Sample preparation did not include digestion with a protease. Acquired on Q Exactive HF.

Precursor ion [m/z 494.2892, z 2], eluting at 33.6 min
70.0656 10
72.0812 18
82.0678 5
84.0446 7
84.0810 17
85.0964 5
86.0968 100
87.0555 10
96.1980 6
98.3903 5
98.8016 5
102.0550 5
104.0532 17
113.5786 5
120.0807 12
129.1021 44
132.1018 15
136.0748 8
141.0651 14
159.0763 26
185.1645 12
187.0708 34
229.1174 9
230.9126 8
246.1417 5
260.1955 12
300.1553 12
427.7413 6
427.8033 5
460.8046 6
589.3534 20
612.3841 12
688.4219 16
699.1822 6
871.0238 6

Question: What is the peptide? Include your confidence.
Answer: GELVESLKL [98%]

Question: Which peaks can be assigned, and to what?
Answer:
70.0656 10 unknown
72.0812 18 immonium V
82.0678 5 unknown
84.0446 7 immonium E-H2O
84.0810 17 immonium K-NH3
85.0964 5 unknown
86.0968 100 immonium L/I
87.0555 10 unknown
96.1980 6 unknown
98.3903 5 unknown
98.8016 5 unknown
102.0550 5 immonium E
104.0532 17 unknown
113.5786 5 unknown
120.0807 12 unknown
129.1021 44 unknown
132.1018 15 y(1)
136.0748 8 unknown
141.0651 14 unknown
159.0763 26 a(2)
185.1645 12 unknown
187.0708 34 b(2)
229.1174 9 VE internal
230.9126 8 unknown
246.1417 5 unknown
260.1955 12 y(2)
300.1553 12 b(3)
427.7413 6 unknown
427.8033 5 unknown
460.8046 6 unknown
589.3534 20 y(5)
612.3841 12 unknown
688.4219 16 y(6)
699.1822 6 unknown
871.0238 6 unknown